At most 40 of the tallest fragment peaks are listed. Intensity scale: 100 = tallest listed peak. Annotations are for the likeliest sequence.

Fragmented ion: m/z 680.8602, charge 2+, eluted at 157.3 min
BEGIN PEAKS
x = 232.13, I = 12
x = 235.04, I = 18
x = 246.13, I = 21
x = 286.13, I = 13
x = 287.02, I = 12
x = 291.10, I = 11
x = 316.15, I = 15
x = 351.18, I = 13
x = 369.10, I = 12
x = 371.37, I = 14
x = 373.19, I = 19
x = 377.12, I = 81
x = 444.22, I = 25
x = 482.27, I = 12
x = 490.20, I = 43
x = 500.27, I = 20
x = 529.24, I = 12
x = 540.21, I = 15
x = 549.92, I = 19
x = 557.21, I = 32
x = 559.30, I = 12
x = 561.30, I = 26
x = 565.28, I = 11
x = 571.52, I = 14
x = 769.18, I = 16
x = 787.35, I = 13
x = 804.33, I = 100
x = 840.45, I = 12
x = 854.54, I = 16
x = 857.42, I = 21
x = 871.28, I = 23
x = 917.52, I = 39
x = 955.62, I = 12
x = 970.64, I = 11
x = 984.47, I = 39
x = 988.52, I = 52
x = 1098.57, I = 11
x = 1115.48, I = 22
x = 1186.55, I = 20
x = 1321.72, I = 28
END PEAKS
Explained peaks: 246.13 [y2 +AR]; 377.12 [y3 +M]; 490.20 [y4 +L]; 561.30 [y5 +A]; 804.33 [y7 +EN]; 917.52 [y8 +L]; 988.52 [y9 +A]; 373.19 [b3 +MLQ]; 444.22 [b4 +A]; 557.21 [b5 +L]; 871.28 [b8 +ENA]; 984.47 [b9 +L]; 1115.48 [b10 +M]; 1186.55 [b11 +A]; 787.35 [y7-NH3]; 549.92 [y10-H2O++]; 540.21 [b5-NH3]; 529.24 [a5]; 1098.57 [y10-H2O or b10-NH3]
Peptide call: MLQALENALMAR
Conf.: 0.99
Modified residues: none | Chemical formula: C57H101N17O17S2 | Precursor error: +4.1 ppm | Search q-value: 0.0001 | Observed mass: 1359.706 Da | Order taken from the database: M1-Q3, E6-N7

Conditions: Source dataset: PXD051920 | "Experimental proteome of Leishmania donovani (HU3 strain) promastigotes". The sample material stems from Leishmania donovani. The protease here was trypsin. Instrument: LTQ Orbitrap Velos. Fragment masses are of low resolution, good to about 0.5 m/z.